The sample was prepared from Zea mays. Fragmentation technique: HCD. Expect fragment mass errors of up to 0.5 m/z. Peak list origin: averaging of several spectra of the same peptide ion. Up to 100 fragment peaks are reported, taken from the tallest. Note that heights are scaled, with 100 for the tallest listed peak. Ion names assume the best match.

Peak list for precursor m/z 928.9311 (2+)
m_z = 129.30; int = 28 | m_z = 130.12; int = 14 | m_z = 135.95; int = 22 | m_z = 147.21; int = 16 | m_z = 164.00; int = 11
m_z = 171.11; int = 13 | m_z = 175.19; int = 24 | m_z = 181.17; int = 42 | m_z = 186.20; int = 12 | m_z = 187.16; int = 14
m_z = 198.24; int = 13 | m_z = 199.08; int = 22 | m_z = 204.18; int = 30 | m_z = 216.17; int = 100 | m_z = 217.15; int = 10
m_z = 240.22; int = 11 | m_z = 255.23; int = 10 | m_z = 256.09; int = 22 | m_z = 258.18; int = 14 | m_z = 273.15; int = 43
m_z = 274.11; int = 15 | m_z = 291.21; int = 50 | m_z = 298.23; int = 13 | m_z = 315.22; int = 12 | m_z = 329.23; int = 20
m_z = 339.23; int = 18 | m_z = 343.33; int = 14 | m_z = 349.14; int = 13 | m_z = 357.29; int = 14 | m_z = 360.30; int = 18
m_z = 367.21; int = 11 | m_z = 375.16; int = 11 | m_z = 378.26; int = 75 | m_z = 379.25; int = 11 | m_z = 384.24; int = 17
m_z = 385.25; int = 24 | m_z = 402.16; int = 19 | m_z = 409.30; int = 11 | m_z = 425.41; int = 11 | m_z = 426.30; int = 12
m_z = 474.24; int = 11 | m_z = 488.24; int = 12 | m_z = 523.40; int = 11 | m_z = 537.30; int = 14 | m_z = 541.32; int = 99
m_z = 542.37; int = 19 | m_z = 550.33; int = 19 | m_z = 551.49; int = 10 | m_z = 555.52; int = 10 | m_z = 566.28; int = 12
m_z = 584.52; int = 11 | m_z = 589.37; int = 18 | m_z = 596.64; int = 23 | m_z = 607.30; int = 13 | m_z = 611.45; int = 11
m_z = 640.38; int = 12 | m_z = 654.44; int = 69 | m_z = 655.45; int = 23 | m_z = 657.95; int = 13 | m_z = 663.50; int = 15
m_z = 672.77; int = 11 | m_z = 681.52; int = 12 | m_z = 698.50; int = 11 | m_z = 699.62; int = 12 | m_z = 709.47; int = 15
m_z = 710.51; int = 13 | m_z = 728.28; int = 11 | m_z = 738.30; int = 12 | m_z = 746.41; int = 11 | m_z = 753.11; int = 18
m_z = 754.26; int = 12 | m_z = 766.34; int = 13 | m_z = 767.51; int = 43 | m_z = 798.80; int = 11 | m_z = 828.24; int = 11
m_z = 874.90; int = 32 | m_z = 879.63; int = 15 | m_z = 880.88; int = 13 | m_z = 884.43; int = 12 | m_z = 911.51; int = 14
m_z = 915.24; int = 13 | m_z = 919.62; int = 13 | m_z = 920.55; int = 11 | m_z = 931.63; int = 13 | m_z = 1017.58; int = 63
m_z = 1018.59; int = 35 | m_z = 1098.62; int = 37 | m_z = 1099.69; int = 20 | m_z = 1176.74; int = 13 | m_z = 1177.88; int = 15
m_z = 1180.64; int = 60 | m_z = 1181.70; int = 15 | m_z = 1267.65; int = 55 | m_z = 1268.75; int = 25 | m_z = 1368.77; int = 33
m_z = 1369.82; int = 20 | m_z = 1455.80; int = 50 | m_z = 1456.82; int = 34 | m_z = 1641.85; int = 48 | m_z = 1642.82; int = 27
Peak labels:
y1+	147.21
y2-H2O+	186.20
y2-NH3+	187.16
b2-H2O+	198.24
b2-NH3+	199.08
y2+	204.18
b2+	216.17
b3-H2O+	255.23
b3-NH3+	256.09
b3+	273.15
y3+	291.21
y4+	378.26
y4+ M+1	379.25
b4-H2O+	384.24
b4-NH3+	385.25
b4+	402.16
y5+	541.32
y5+ M+1	542.37
y6+	654.44
y6+ M+1	655.45
y7+	767.51
y9+	1017.58
y9+ M+1	1018.59
y10+	1180.64
y10+ M+1	1181.70
y11+	1267.65
y11+ M+1	1268.75
y12+	1368.77
y12+ M+1	1369.82
y13+	1455.80
y13+ M+1	1456.82
y15+	1641.85
y15+ M+1	1642.82
Potential peptides: {"SQGESTSYSYLLYSSGK": 0.99}
Modified residues: none
Chemical formula: C81H121N19O31
Calculated mass: 1855.8476 Da
Bond coverage: 14 of 16
Order taken from the database: S1-Q2, S9-Y10